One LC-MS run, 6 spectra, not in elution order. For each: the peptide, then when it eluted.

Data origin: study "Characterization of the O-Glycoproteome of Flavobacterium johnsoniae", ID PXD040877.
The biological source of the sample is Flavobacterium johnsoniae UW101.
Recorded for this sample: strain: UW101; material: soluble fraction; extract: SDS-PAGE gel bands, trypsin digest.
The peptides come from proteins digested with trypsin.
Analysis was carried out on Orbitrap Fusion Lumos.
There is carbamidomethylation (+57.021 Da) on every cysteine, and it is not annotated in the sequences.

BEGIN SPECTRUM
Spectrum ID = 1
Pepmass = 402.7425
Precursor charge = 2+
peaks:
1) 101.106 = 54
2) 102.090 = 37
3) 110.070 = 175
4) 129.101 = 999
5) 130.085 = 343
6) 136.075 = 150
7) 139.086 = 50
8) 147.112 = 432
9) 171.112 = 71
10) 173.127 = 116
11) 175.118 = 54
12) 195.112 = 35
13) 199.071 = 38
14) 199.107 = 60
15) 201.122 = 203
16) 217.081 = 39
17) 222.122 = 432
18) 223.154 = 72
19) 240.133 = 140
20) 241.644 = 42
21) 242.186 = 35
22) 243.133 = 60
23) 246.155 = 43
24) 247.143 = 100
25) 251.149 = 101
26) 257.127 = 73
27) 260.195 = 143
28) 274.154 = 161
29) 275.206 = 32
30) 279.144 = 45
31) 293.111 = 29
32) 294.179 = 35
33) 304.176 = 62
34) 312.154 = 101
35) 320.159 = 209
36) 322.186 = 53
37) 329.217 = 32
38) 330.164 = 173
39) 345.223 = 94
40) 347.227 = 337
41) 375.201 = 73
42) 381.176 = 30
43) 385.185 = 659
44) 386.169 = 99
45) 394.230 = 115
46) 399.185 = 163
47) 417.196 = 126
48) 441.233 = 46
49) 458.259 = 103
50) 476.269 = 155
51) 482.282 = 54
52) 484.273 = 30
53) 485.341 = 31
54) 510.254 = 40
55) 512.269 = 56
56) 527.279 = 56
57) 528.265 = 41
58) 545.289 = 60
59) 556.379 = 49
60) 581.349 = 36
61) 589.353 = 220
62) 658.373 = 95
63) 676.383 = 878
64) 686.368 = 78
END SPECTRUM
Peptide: KSLESLK - 99%
What each peak is: 101.106 a_1; 129.101 y_1-H2O; 130.085 y_1-NH3; 147.112 y_1; 199.107 b_2-NH3; 242.186 y_2-H2O; 260.195 y_2; 312.154 int(SLE-H2O); 329.217 b_3; 330.164 int(SLE); 347.227 y_3; 394.230 p-NH3^2+; 417.196 int(SLES); 441.233 b_4-NH3; 458.259 b_4; 476.269 y_4; 527.279 b_5-H2O; 528.265 b_5-NH3; 545.289 b_5; 589.353 y_5; 658.373 b_6; 676.383 y_6
tR = 19.9 min

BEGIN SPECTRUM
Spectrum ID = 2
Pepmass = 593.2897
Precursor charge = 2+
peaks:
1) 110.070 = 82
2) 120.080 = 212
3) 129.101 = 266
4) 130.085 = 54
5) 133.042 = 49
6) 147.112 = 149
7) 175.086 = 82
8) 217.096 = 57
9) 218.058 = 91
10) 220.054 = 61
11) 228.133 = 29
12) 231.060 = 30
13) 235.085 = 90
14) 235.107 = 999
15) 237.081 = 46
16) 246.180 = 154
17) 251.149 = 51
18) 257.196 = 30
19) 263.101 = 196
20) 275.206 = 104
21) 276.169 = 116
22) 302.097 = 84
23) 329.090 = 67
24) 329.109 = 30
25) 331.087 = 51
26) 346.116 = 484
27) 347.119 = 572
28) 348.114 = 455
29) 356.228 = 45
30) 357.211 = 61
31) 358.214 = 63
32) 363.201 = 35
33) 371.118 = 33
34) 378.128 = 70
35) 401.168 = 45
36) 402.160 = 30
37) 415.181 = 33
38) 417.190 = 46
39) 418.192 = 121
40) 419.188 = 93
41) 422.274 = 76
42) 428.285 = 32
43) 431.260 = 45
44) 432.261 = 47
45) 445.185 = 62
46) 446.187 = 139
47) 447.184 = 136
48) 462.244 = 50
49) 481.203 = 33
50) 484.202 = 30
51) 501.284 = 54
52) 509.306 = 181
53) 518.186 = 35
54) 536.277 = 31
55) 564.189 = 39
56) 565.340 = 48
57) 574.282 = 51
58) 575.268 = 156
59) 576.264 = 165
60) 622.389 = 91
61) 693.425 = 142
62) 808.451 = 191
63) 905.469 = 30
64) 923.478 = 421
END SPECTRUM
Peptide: DFDDALSFKK - 99%
What each peak is: 120.080 imm F; 129.101 y_1-H2O; 130.085 y_1-NH3; 147.112 y_1; 235.107 a_2; 257.196 y_2-H2O; 263.101 b_2; 275.206 y_2; 302.097 int(DDA); 363.201 int(SFK); 378.128 b_3; 415.181 int(DDAL); 422.274 y_3; 462.244 y_8^2+; 509.306 y_4; 564.189 b_5; 622.389 y_5; 693.425 y_6; 808.451 y_7; 905.469 y_8-H2O; 923.478 y_8
tR = 31.3 min

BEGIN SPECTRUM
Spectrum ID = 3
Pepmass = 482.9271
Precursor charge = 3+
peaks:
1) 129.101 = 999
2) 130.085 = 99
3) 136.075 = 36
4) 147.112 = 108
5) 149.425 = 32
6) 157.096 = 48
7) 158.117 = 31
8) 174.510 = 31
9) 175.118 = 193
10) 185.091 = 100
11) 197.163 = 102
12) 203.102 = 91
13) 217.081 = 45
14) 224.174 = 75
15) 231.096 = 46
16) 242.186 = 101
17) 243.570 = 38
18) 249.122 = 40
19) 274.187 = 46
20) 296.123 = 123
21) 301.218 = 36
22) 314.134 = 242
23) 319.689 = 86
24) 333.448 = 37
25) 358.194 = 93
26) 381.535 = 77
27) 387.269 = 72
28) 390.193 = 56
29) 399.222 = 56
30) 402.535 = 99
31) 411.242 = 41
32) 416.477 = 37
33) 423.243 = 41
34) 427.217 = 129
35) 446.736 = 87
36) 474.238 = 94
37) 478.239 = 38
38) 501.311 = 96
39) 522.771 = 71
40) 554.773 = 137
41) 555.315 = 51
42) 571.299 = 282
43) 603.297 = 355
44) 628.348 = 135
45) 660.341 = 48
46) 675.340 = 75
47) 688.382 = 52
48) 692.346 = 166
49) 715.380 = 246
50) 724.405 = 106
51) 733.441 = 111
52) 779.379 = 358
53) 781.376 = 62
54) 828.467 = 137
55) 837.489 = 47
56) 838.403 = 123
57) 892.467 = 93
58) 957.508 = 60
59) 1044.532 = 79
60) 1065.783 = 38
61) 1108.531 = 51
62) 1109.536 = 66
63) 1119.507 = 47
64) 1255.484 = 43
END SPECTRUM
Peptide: KLPSEISGGM(+15.99)QKR - 99%
What each peak is: 175.118 y_1; 224.174 b_2-H2O; 242.186 b_2; 296.123 int(PSE-H2O); 314.134 int(PSE); 358.194 y_7-CH4SO^2+; 390.193 y_7^2+; 402.535 y_11^3+; 427.217 int(LPSE); 446.736 y_8^2+; 522.771 y_10-CH4SO^2+; 554.773 y_10^2+; 555.315 b_5; 571.299 y_11-CH4SO^2+; 603.297 y_11^2+; 628.348 y_6-CH4SO; 692.346 y_6; 715.380 y_7-CH4SO; 779.379 y_7; 828.467 y_8-CH4SO; 892.467 y_8; 957.508 y_9-CH4SO; 1044.532 y_10-CH4SO; 1108.531 y_10; 1109.536 y_10 isotope
tR = 20.0 min

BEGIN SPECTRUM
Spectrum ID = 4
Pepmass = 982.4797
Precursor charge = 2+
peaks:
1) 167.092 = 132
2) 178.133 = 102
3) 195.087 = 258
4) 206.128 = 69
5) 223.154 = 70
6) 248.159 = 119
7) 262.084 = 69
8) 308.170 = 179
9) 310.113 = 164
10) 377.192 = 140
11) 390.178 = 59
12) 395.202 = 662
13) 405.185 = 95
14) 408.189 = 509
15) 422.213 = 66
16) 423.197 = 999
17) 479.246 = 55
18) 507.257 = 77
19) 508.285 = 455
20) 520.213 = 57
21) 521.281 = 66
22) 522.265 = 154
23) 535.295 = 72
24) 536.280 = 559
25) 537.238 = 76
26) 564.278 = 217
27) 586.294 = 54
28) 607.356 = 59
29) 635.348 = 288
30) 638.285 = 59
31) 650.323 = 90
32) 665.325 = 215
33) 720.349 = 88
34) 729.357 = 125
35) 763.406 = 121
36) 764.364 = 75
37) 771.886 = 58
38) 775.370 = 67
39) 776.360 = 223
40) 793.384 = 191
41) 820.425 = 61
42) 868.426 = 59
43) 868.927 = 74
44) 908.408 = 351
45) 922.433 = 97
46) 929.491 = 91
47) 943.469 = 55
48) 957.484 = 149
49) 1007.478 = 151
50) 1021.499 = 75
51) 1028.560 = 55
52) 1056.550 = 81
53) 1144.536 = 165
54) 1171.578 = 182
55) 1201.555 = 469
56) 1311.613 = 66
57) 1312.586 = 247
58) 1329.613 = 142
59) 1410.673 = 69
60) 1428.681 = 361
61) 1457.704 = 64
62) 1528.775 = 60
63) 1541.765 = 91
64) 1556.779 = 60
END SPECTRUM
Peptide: LDGHIVQGHVDQTGVCTK - 99%
What each peak is: 167.092 int(GH-CO); 195.087 int(GH); 248.159 y_2; 262.084 int(CT); 308.170 int(GHI); 310.113 int(DGH); 390.178 y_3-H2O; 395.202 a_4; 405.185 b_4-H2O; 408.189 y_3; 422.213 int(VQGH); 423.197 b_4; 479.246 b_9^2+; 507.257 y_4; 508.285 a_5; 536.280 b_5; 564.278 y_5; 586.294 b_11^2+; 607.356 a_6; 635.348 b_6; 650.323 b_12^2+; 665.325 y_6; 720.349 b_14-H2O^2+; 729.357 b_14^2+; 763.406 b_7; 775.370 y_7-H2O; 776.360 y_7-NH3; 793.384 y_7; 820.425 b_8; 868.426 y_16^2+; 868.927 y_16^2+ isotope; 908.408 y_8; 929.491 a_9; 957.484 b_9; 1007.478 y_9; 1028.560 a_10; 1056.550 b_10; 1144.536 y_10; 1171.578 b_11; 1201.555 y_11; 1311.613 y_12-H2O; 1312.586 y_12-NH3; 1329.613 y_12; 1410.673 y_13-H2O; 1428.681 y_13; 1457.704 b_14; 1528.775 a_15; 1541.765 y_14; 1556.779 b_15
tR = 24.3 min

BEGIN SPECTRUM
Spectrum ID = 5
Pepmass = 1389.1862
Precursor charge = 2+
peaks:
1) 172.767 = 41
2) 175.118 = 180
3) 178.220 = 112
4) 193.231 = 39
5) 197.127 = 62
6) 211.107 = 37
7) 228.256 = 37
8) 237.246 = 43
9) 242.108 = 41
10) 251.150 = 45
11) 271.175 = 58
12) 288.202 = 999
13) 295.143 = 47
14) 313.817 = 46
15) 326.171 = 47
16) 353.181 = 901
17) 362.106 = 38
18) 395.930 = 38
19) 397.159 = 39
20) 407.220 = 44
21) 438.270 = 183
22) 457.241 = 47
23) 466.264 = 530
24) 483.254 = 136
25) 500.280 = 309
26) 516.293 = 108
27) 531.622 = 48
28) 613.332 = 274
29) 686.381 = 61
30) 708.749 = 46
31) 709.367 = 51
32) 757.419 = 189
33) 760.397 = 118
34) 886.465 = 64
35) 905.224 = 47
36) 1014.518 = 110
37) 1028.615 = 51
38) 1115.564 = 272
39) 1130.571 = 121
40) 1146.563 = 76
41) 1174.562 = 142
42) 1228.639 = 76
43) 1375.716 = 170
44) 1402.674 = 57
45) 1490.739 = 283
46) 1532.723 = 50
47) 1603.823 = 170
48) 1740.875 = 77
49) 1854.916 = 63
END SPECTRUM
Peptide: (-17.03)-QLQIFFYNHIDFITQEASVPDIR - 99%
What each peak is: 175.118 y_1; 197.127 a_2; 251.150 int(HI); 271.175 y_2-NH3; 288.202 y_2; 295.143 int(FF); 326.171 int(PDI); 353.181 b_3; 438.270 a_4; 466.264 b_4; 483.254 y_4-NH3; 500.280 y_4; 613.332 b_5; 686.381 y_6; 757.419 y_7; 760.397 b_6; 886.465 y_8; 1014.518 y_9; 1115.564 y_10; 1146.563 a_9; 1174.562 b_9; 1228.639 y_11; 1375.716 y_12; 1402.674 b_11; 1490.739 y_13; 1532.723 b_12-NH3; 1603.823 y_14; 1740.875 y_15; 1854.916 y_16
tR = 52.5 min

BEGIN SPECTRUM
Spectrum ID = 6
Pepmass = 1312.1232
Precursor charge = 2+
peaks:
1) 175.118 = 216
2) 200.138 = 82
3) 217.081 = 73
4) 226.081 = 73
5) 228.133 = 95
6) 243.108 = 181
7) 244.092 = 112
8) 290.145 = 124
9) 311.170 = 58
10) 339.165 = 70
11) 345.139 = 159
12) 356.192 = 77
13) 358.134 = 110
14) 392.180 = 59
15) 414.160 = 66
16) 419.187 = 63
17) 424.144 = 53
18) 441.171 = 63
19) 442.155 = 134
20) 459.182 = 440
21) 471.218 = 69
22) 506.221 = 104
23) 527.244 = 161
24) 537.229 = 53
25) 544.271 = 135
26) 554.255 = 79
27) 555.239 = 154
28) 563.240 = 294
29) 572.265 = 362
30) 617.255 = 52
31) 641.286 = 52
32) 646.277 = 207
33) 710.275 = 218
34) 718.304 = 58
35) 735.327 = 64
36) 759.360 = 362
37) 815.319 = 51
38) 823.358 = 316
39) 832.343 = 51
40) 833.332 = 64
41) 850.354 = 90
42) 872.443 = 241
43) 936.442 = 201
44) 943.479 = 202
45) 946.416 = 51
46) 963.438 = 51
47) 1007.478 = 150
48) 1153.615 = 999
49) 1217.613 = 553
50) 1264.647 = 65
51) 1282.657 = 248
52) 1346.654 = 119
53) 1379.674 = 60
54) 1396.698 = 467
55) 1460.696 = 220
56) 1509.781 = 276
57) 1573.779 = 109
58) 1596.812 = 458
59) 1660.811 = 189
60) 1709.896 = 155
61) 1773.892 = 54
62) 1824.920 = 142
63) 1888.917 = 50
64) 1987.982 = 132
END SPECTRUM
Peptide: TDQNIYDLSLNEPLAIIM(+15.99)GSEDR - 99%
What each peak is: 175.118 y_1; 200.138 int(NI-CO); 217.081 b_2; 228.133 int(NI); 243.108 int(QN); 244.092 int(DQ); 290.145 y_2; 345.139 b_3; 356.192 int(QNI); 358.134 int(DQN); 392.180 int(IYD); 419.187 y_3; 441.171 b_4-H2O; 442.155 b_4-NH3; 459.182 b_4; 471.218 int(DQNI); 506.221 y_4; 544.271 a_5; 554.255 b_5-H2O; 555.239 b_5-NH3; 563.240 y_5; 572.265 b_5; 646.277 y_6-CH4SO; 710.275 y_6; 718.304 b_6-NH3; 735.327 b_6; 759.360 y_7-CH4SO; 823.358 y_7; 832.343 b_7-H2O; 833.332 b_7-NH3; 850.354 b_7; 872.443 y_8-CH4SO; 936.442 y_8; 943.479 y_9-CH4SO; 946.416 b_8-NH3; 963.438 b_8; 1007.478 y_9; 1153.615 y_11-CH4SO; 1217.613 y_11; 1282.657 y_12-CH4SO; 1346.654 y_12; 1396.698 y_13-CH4SO; 1460.696 y_13; 1509.781 y_14-CH4SO; 1573.779 y_14; 1596.812 y_15-CH4SO; 1660.811 y_15; 1709.896 y_16-CH4SO; 1773.892 y_16; 1824.920 y_17-CH4SO; 1888.917 y_17; 1987.982 y_18-CH4SO
tR = 47.4 min